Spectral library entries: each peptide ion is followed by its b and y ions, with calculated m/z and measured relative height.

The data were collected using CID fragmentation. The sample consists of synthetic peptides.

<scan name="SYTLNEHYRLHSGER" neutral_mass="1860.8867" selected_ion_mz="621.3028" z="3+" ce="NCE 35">
<moz>175.119 181.095 251.103 293.141 304.162 349.683 352.150 361.183 423.193 427.733 448.215 465.234 504.725 509.265 577.794 579.277 582.775 585.274 639.317 642.316 699.337 708.320 751.363 755.879 806.403 845.379 854.459 887.935 1008.442 1017.522 1154.581 1164.543 1277.627</moz>
<RelativeIntensity>1 1 6 1 1 1 5 2 1 6 6 1 4 11 18 4 5 5 1 11 39 5 1 39 100 3 1 1 2 1 1 1 1</RelativeIntensity>
<ion>"y(1)" "y(3)²⁺" "b(2)" "y(5)²⁺" "y(2)" "y(6)²⁺" "b(3)" "y(3)" "b(7)²⁺" "y(7)²⁺" "y(4)" "b(4)" "b(8)²⁺" "y(8)²⁺" "y(9)²⁺" "b(5)" "b(9)²⁺" "y(5)" "b(10)²⁺" "y(10)²⁺" "y(11)²⁺" "b(6)" "b(12)²⁺" "y(12)²⁺" "y(13)²⁺" "b(7)" "y(7)" "y(14)²⁺" "b(8)" "y(8)" "y(9)" "b(9)" "b(10)"</ion>
</scan>

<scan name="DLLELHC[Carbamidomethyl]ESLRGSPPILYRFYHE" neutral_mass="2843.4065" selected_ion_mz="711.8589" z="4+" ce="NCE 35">
<moz>229.118 251.122 285.119 298.129 342.202 343.171 376.180 380.866 413.217 445.568 448.183 456.231 457.711 471.245 475.238 493.586 504.249 514.253 545.619 549.250 570.795 583.314 584.329 595.251 606.645 612.325 619.322 644.340 655.339 667.848 683.843 698.694 711.364 712.354 721.388 739.875 750.728 751.352 754.369 792.064 799.751 804.396 817.926 835.078 852.922 854.105 872.772 881.419 899.792 909.464 910.467 914.416 917.984 966.006 982.505 1010.461 1027.500 1062.520 1097.493 1125.589 1131.050 1140.584 1187.592 1199.123 1210.577 1237.636 1280.655 1334.689 1421.721 1423.700 1478.743 1510.732</moz>
<RelativeIntensity>8 2 4 1 7 1 1 1 1 1 2 1 1 9 1 1 1 3 1 1 1 2 4 3 1 15 3 1 100 8 46 1 1 1 4 3 2 6 1 61 7 1 2 64 2 69 44 1 11 12 4 9 4 3 7 5 6 18 2 1 3 1 1 1 1 3 1 2 1 1 1 1</RelativeIntensity>
<ion>"b(2)" "y(5)³⁺" "y(2)" "y(4)²⁺" "b(3)" "y(7)³⁺" "y(5)²⁺" "y(8)³⁺" "y(9)³⁺" "y(10)³⁺" "y(3)" "b(11)³⁺" "y(6)²⁺" "b(4)" "b(12)³⁺" "y(12)³⁺" "b(13)³⁺" "y(7)²⁺" "y(13)³⁺" "b(9)²⁺" "y(8)²⁺" "y(14)³⁺" "b(5)" "y(4)" "b(16)³⁺" "y(15)³⁺" "y(9)²⁺" "b(17)³⁺" "y(16)³⁺" "y(10)²⁺" "b(11)²⁺" "b(18)³⁺" "y(11)²⁺" "b(12)²⁺" "b(6)" "y(12)²⁺" "b(19)³⁺" "y(5)" "y(18)³⁺" "y(19)³⁺" "b(20)³⁺" "b(14)²⁺" "y(13)²⁺" "y(20)³⁺" "b(15)²⁺" "b(21)³⁺" "y(21)³⁺" "b(7)" "b(22)³⁺" "b(16)²⁺" "y(22)³⁺" "y(6)" "y(15)²⁺" "b(17)²⁺" "y(16)²⁺" "b(8)" "y(7)" "y(17)²⁺" "b(9)" "b(19)²⁺" "y(18)²⁺" "y(8)" "y(19)²⁺" "b(20)²⁺" "b(10)" "y(9)" "b(21)²⁺" "y(10)" "y(11)" "b(12)" "y(12)" "b(13)"</ion>
</scan>

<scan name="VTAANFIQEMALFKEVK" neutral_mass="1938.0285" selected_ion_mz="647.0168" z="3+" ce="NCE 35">
<moz>201.123 246.181 252.163 272.160 343.198 375.224 382.239 417.758 457.241 483.278 547.799 604.309 611.829 650.387 668.371 717.393 741.905 763.471 782.913 798.926 834.445 834.508 845.452 847.435 869.963 896.969 920.487 965.549 974.494 1094.591 1105.535 1176.572 1222.650 1289.656 1436.724</moz>
<RelativeIntensity>3 1 1 1 1 1 1 1 1 1 1 1 2 1 4 1 4 1 1 13 16 16 1 3 100 1 21 1 1 1 1 1 1 1 1</RelativeIntensity>
<ion>"b(2)" "y(2)" "y(4)²⁺" "b(3)" "b(4)" "y(3)" "y(6)²⁺" "y(7)²⁺" "b(5)" "y(8)²⁺" "y(9)²⁺" "b(6)" "y(10)²⁺" "y(5)" "y(11)²⁺" "b(7)" "y(12)²⁺" "y(6)" "b(14)²⁺" "y(13)²⁺" "y(14)²⁺" "y(7)" "b(8)" "b(15)²⁺" "y(15)²⁺" "b(16)²⁺" "y(16)²⁺" "y(8)" "b(9)" "y(9)" "b(10)" "b(11)" "y(10)" "b(12)" "b(13)"</ion>
</scan>

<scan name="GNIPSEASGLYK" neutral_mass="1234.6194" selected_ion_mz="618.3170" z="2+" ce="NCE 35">
<moz>172.072 285.156 310.176 382.208 384.200 423.260 469.241 476.243 480.282 532.785 567.314 598.283 638.351 669.320 756.352 767.393 813.374 854.425 926.458 951.478 1064.562 1089.521</moz>
<RelativeIntensity>1 18 3 1 1 1 3 30 1 13 3 3 5 2 1 4 1 3 3 100 1 2</RelativeIntensity>
<ion>"b(2)" "b(3)" "y(2)" "b(4)" "y(7)²⁺" "y(3)" "b(5)" "y(9)²⁺" "y(4)" "y(10)²⁺" "y(5)" "b(6)" "y(6)" "b(7)" "b(8)" "y(7)" "b(9)" "y(8)" "b(10)" "y(9)" "y(10)" "b(11)"</ion>
</scan>

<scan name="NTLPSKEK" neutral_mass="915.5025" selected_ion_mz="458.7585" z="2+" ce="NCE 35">
<moz>147.113 216.098 246.145 276.155 294.671 321.184 329.182 351.213 401.737 404.250 426.235 491.282 513.267 588.335 641.362 701.419 770.404 802.467</moz>
<RelativeIntensity>1 21 1 1 2 1 14 4 6 1 1 2 1 100 1 31 4 1</RelativeIntensity>
<ion>"y(1)" "b(2)" "y(4)²⁺" "y(2)" "y(5)²⁺" "b(6)²⁺" "b(3)" "y(6)²⁺" "y(7)²⁺" "y(3)" "b(4)" "y(4)" "b(5)" "y(5)" "b(6)" "y(6)" "b(7)" "y(7)"</ion>
</scan>

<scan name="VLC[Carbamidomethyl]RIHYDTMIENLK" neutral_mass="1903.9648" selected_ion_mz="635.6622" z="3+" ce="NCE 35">
<moz>187.624 213.160 252.145 260.197 265.149 373.190 374.207 374.240 390.221 471.753 482.244 503.282 529.266 529.292 563.776 579.790 616.366 642.376 645.310 688.848 701.852 747.407 766.373 766.898 779.435 823.395 846.913 848.455 879.937 903.456 942.498 963.482 1057.525 1126.545 1158.572 1263.604 1289.613 1402.697 1645.782</moz>
<RelativeIntensity>1 6 1 6 1 4 13 13 57 31 2 18 100 100 11 47 44 16 14 5 23 30 42 42 56 60 82 74 41 35 7 54 3 38 2 1 1 1 1</RelativeIntensity>
<ion>"y(3)²⁺" "b(2)" "y(4)²⁺" "y(2)" "b(4)²⁺" "b(3)" "y(6)²⁺" "y(3)" "b(6)²⁺" "b(7)²⁺" "y(8)²⁺" "y(4)" "b(8)²⁺" "b(4)" "y(9)²⁺" "b(9)²⁺" "y(5)" "b(5)" "b(10)²⁺" "y(11)²⁺" "b(11)²⁺" "y(6)" "b(12)²⁺" "y(12)²⁺" "b(6)" "b(13)²⁺" "y(13)²⁺" "y(7)" "b(14)²⁺" "y(14)²⁺" "b(7)" "y(8)" "b(8)" "y(9)" "b(9)" "y(10)" "b(10)" "b(11)" "b(13)"</ion>
</scan>

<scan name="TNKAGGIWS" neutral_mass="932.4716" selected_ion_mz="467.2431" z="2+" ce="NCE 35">
<moz>208.119 216.098 265.140 292.129 344.193 359.698 414.722 415.230 472.251 519.256 529.273 590.293 642.357 718.388 828.436 832.431</moz>
<RelativeIntensity>1 11 1 52 18 1 100 52 1 8 7 21 92 30 19 5</RelativeIntensity>
<ion>"b(4)²⁺" "b(2)" "b(6)²⁺" "y(2)" "b(3)" "y(7)²⁺" "b(8)²⁺" "b(4)" "b(5)" "y(5)" "b(6)" "y(6)" "b(7)" "y(7)" "b(8)" "y(8)"</ion>
</scan>

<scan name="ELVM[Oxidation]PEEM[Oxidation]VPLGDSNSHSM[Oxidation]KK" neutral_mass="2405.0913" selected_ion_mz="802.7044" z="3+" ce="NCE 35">
<moz>243.134 255.141 275.208 342.202 367.187 422.243 424.208 467.724 489.238 509.275 525.238 553.748 586.291 610.290 646.334 658.817 708.351 715.333 733.366 781.869 844.376 846.390 847.409 910.911 934.441 949.419 959.438 992.935 1032.955 1049.468 1066.453 1082.490 1090.479 1106.490 1130.500 1187.532 1219.574 1316.626 1357.638 1415.695 1691.773</moz>
<RelativeIntensity>1 1 1 1 1 1 1 2 3 1 2 2 1 1 1 8 3 3 1 9 1 4 3 3 2 1 100 12 10 4 1 7 2 2 4 1 1 1 1 1 1</RelativeIntensity>
<ion>"b(2)" "y(4)²⁺" "y(2)" "b(3)" "y(6)²⁺" "y(3)" "y(7)²⁺" "y(8)²⁺" "b(4)" "y(4)" "y(9)²⁺" "y(10)²⁺" "b(5)" "y(11)²⁺" "y(5)" "y(12)²⁺" "y(13)²⁺" "b(6)" "y(6)" "y(14)²⁺" "b(7)" "y(15)²⁺" "y(7)" "y(16)²⁺" "y(8)" "b(17)²⁺" "y(17)²⁺" "b(18)²⁺" "y(18)²⁺" "y(9)" "b(19)²⁺" "y(19)²⁺" "b(9)" "y(10)" "b(20)²⁺" "b(10)" "y(11)" "y(12)" "b(12)" "y(13)" "y(15)"</ion>
</scan>

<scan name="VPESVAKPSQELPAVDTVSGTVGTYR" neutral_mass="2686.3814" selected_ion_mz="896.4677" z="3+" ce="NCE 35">
<moz>298.164 326.171 338.182 377.198 413.203 439.230 448.248 470.248 496.251 512.271 512.277 520.772 576.798 578.286 583.309 595.320 627.820 633.340 663.338 681.867 696.367 711.865 717.385 753.389 766.920 768.407 824.433 832.928 840.421 874.957 924.491 939.489 940.473 989.000 1023.547 1040.537 1053.047 1096.576 1138.100 1152.589 1155.564 1175.610 1181.616 1254.632 1265.674 1422.722 1433.763 1532.832 1535.806</moz>
<RelativeIntensity>1 1 4 1 1 12 1 1 25 5 5 1 1 1 10 13 1 21 1 2 13 44 17 60 30 8 30 5 100 28 32 15 9 6 4 12 4 10 17 5 30 3 2 5 35 19 2 2 1</RelativeIntensity>
<ion>"y(5)²⁺" "b(3)" "y(2)" "y(7)²⁺" "b(4)" "y(3)" "b(9)²⁺" "y(9)²⁺" "y(4)" "b(5)" "b(10)²⁺" "y(10)²⁺" "b(11)²⁺" "y(11)²⁺" "b(6)" "y(5)" "y(12)²⁺" "b(12)²⁺" "y(13)²⁺" "b(13)²⁺" "y(6)" "y(14)²⁺" "b(14)²⁺" "y(7)" "b(15)²⁺" "y(15)²⁺" "b(16)²⁺" "y(16)²⁺" "y(8)" "b(17)²⁺" "b(18)²⁺" "y(9)" "y(18)²⁺" "y(19)²⁺" "b(10)" "y(10)" "y(20)²⁺" "b(22)²⁺" "y(22)²⁺" "b(11)" "y(11)" "b(24)²⁺" "y(23)²⁺" "y(12)" "b(12)" "y(14)" "b(14)" "b(15)" "y(15)"</ion>
</scan>